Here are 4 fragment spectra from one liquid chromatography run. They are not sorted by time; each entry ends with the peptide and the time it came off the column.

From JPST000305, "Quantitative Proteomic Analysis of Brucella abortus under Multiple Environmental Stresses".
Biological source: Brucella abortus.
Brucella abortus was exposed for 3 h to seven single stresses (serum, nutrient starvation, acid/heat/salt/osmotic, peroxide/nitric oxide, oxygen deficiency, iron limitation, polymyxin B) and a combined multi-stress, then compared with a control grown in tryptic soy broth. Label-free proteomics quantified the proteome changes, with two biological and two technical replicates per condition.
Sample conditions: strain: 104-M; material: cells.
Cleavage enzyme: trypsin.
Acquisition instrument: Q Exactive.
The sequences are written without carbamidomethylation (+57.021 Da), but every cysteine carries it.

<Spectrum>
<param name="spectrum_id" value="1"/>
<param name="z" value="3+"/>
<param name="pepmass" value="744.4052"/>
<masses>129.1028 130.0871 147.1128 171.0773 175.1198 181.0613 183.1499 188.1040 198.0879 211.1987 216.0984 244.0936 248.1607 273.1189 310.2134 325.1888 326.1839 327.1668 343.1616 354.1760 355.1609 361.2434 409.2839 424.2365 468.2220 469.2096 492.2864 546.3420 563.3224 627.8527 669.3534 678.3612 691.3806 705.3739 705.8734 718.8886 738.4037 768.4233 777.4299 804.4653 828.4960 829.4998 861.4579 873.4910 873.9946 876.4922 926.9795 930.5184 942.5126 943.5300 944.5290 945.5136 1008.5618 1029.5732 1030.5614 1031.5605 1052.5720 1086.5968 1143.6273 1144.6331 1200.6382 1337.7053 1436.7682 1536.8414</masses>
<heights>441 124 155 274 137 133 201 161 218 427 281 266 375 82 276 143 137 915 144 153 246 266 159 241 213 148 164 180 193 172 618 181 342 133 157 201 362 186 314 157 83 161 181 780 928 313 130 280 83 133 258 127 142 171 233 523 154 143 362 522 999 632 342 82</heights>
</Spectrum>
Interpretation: QSGVNPIVVHGGGPQIQAMLTK [confident]
Peaks accounted for: 1200.6382 y12+, 873.9946 y17++ 13C, 873.4910 y17++, 1337.7053 y13+, 669.3534 y13++, 1031.5605 b10+, 129.1028 y1-H2O+, 248.1607 y2+, 738.4037 precursor-H2O+++, 1143.6273 y11+, 1436.7682 y14+, 691.3806 y6+, 777.4299 b8-H2O+, 876.4922 b9-H2O+, 216.0984 b2+, 930.5184 y18++, 310.2134 internal PIV, 361.2434 y3+, 355.1609 b4-NH3+, 198.0879 b2-H2O+, 468.2220 b5-H2O+, 718.8886 y14++, 563.3224 y5+, 768.4233 y15++, 678.3612 b7-H2O+, 861.4579 b18-H2O++, 546.3420 internal PIVVH, 1029.5732 y9+, 492.2864 y4+, 188.1040 a2+, 409.2839 internal PIVV, 705.8734 b15-H2O++ 13C, 804.4653 y7+, 147.1128 y1+, 354.1760 b4-H2O+, 469.2096 b5-NH3+, 1086.5968 y10+, 325.1888 internal NPI, 1008.5618 y20++, 705.3739 b15-H2O++, 926.9795 b19-H2O++, 130.0871 y1-NH3+, 273.1189 b3+
Recorded at 53.8 min

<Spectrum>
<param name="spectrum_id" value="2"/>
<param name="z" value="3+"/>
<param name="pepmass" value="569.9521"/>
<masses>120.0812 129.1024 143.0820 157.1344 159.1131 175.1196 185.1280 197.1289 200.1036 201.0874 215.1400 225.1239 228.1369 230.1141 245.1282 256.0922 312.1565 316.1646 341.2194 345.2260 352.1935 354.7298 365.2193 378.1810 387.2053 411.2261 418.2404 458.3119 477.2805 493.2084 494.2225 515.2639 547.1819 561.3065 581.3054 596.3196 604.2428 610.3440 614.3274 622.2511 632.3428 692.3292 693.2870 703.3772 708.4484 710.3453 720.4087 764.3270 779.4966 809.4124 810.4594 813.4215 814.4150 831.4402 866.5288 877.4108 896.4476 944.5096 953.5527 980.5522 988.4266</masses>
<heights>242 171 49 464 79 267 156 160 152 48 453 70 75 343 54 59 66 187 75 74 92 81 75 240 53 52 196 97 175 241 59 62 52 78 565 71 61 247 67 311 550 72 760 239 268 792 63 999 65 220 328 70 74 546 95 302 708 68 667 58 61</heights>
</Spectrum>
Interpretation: KSTPFAAQIAAEDCAK [confident]
Peaks accounted for: 764.3270 y7+, 693.2870 y6+, 632.3428 b6+, 831.4402 b8+, 622.2511 y5+, 877.4108 y8+, 120.0812 imm(F), 493.2084 y4+, 378.1810 y3+, 703.3772 b7+, 316.1646 internal PFA, 129.1024 y1-H2O+, 352.1935 b7++, 561.3065 b5+, 814.4150 b8-NH3+, 813.4215 b8-H2O+, 614.3274 b6-H2O+, 515.2639 internal PFAAQ, 604.2428 y5-H2O+, 387.2053 internal PFAA
Probably co-isolated: AISSAHIIGIR, charge 2, m/z 569.34; its peaks: 175.1196 y1+, 185.1280 b2+, 345.2260 y3+, 458.3119 y4+, 708.4484 y6+, 866.5288 y8+, 953.5527 y9+
Recorded at 38.4 min

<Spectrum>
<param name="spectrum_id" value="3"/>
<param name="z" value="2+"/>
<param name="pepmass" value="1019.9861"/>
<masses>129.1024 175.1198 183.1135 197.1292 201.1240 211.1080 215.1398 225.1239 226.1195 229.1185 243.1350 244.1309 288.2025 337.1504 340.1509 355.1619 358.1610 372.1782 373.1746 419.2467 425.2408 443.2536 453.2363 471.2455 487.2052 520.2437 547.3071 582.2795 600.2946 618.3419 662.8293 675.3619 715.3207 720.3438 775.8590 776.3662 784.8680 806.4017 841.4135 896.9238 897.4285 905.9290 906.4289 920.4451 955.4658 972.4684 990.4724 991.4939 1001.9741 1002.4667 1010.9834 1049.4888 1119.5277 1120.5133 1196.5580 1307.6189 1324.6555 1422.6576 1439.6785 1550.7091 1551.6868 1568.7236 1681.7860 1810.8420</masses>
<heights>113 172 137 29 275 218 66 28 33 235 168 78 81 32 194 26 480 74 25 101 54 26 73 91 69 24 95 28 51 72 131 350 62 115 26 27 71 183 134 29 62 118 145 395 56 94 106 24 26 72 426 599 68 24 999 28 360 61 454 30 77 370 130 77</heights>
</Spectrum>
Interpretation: EVELEDKFENMGAQMLR [confident]
Peaks accounted for: 1196.5580 y10+, 1049.4888 y9+, 358.1610 b3+, 1439.6785 y12+, 1010.9834 precursor-H2O++, 920.4451 y8+, 1568.7236 y13+, 1324.6555 y11+, 675.3619 y6+, 201.1240 a2+, 229.1185 b2+, 211.1080 b2-H2O+, 340.1509 b3-H2O+, 806.4017 y7+, 175.1198 y1+, 243.1350 internal EL, 906.4289 y15++ 13C, 841.4135 y14++, 662.8293 y11++, 1681.7860 y14+, 905.9290 y15++, 720.3438 y12++, 990.4724 b8+, 419.2467 y3+, 547.3071 y4+, 972.4684 b8-H2O+, 471.2455 b4+, 288.2025 y2+, 244.1309 internal DK, 1551.6868 y13-NH3+, 1810.8420 y15+, 372.1782 internal ELE, 453.2363 b4-H2O+, 618.3419 y5+, 784.8680 y13++, 487.2052 internal ELED, 1119.5277 b9+, 215.1398 internal EL-CO, 715.3207 b6+, 897.4285 y15-H2O++ 13C, 1422.6576 y12-NH3+, 955.4658 y16++, 600.2946 b5+, 1550.7091 y13-H2O+, 896.9238 y15-H2O++, 582.2795 b5-H2O+, 225.1239 internal EL-H2O, 1307.6189 y11-NH3+, 776.3662 y13-H2O++ 13C, 443.2536 a4+, 775.8590 y13-H2O++, 355.1619 internal EDK-H2O, 373.1746 internal EDK, 520.2437 internal EDKF
Recorded at 62.3 min

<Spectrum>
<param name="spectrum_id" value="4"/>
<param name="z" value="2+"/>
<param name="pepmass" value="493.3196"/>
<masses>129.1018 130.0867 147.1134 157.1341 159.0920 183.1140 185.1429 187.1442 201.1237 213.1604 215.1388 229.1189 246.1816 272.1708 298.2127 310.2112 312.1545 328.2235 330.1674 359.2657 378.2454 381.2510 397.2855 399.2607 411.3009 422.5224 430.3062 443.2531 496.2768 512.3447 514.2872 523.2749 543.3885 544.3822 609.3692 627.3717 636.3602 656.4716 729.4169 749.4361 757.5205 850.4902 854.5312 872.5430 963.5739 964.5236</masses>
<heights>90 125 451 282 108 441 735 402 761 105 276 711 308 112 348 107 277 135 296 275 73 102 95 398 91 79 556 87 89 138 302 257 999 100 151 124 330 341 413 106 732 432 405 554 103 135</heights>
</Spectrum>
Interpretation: LDTLIALVK [confident]
Peaks accounted for: 543.3885 y5+, 201.1237 a2+, 757.5205 y7+, 229.1189 b2+, 430.3062 y4+, 872.5430 y8+, 147.1134 y1+, 854.5312 y8-H2O+, 187.1442 internal TL-CO, 399.2607 internal TLIA, 298.2127 internal LIA, 656.4716 y6+, 246.1816 y2+, 330.1674 b3+, 312.1545 b3-H2O+, 215.1388 internal TL, 359.2657 y3+, 609.3692 b6-H2O+, 328.2235 internal TLI, 130.0867 y1-NH3+, 627.3717 b6+, 310.2112 internal TLI-H2O, 213.1604 internal LV, 411.3009 internal LIAL, 129.1018 y1-H2O+, 443.2531 b4+
Probably co-isolated: ETAIVLTLLNHPR, charge 3, m/z 492.96; its peaks: 272.1708 y2+, 514.2872 b5+, 523.2749 y4+, 636.3602 y5+, 850.4902 y7+, 963.5739 y8+
Recorded at 60.0 min